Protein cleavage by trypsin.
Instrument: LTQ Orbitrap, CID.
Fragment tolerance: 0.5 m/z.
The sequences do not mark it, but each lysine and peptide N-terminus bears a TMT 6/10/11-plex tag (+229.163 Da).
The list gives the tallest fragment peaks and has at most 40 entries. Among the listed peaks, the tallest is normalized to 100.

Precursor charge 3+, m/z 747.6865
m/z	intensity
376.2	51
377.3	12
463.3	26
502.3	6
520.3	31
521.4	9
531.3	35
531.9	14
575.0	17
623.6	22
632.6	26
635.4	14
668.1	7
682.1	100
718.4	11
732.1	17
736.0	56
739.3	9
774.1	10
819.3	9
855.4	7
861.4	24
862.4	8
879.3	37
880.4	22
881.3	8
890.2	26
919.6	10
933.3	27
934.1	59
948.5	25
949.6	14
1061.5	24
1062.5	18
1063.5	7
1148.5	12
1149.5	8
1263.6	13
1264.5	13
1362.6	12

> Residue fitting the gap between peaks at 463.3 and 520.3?
The residue mass of glycine (G) is 57.0, which matches the gap of 57.0.

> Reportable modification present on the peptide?
No, nothing to report.

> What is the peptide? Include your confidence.
DVEDMELSDVEDDGSK (0.99)

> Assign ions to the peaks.
376.2 y1
463.3 y2
520.3 y3
635.4 y4
879.3 y6
819.3 b5
948.5 b6
1061.5 b7
531.3 b7^2
1148.5 b8
575.0 b8^2
1263.6 b9
632.6 b9^2
1362.6 b10
682.1 b10^2
890.2 b14^2
933.3 b15^2
502.3 y3-18
623.6 b9-18^2
861.4 b13^2 or y6-18
377.3 y1 13C
521.4 y3 13C
880.4 y6 13C
949.6 b6 13C
1062.5 b7 13C
1149.5 b8 13C